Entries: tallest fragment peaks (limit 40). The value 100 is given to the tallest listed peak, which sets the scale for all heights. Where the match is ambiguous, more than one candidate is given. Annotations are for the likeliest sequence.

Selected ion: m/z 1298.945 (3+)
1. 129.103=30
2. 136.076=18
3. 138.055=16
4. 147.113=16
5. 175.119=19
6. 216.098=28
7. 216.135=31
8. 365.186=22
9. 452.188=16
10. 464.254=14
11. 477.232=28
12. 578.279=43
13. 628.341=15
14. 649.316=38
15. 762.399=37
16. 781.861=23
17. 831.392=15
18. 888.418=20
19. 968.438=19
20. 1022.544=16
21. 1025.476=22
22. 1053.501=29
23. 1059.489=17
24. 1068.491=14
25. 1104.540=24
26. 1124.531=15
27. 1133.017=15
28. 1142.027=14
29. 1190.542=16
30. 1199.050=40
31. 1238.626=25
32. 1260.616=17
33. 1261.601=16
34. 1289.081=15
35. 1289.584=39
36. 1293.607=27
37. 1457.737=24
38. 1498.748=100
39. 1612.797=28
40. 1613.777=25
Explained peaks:
| m/z | ion |
|---|---|
| 147.113 | y1 +K |
| 477.232 | y5 |
| 578.279 | y6 +T |
| 649.316 | y7 +A |
| 762.399 | y8 +L |
| 1022.544 | y10 +FI |
| 1238.626 | y12 +SE |
| 1498.748 | y14 +PY |
| 1612.797 | y15 +N |
| 216.098 | b2 +NT |
| 1053.501 | b10 |
| 1124.531 | b11 +A |
| 1261.601 | b12 +H |
| 781.861 | b15²⁺ +TAE |
| 831.392 | b16²⁺ +V |
| 888.418 | b17²⁺ +N |
| 968.438 | b18²⁺ +C(cam) |
| 1068.491 | b20²⁺ +LS |
| 1142.027 | b21²⁺ +F |
| 1199.050 | b22²⁺ +N |
| 129.103 | y1-H2O |
| 1059.489 | b20-H2O²⁺ |
| 1133.017 | b21-H2O²⁺ |
| 1190.542 | b22-NH3²⁺ |
| 216.135 | int(SK) |
| 136.076 | Imm-Y |
Likeliest peptide: NTSKPSHSVDAHTAEVNC(cam)LSFNPYSEFILATGSADK 0.99
Monoisotopic mass: 3893.8166 Da; Matched intensity: 70%; Backbone bonds with an ion: 18 of 35; Protein: Histone-binding protein RBBP4 (RBBP4, Q09028); Residues: 261-296; Observed mass: 3893.813 Da; Stretches of unproven order: N1-T2, S3-D10, T13-E15, L19-S20, P23-Y24, S25-E26, F27-I28, G32-D35

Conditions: Organism of origin: Homo sapiens. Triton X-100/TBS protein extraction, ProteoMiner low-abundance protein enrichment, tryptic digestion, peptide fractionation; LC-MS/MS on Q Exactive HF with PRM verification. Conditions of this sample: material: bladder tissue; method: LC-MS/MS, Q Exactive HF. Ions fragmented via HCD.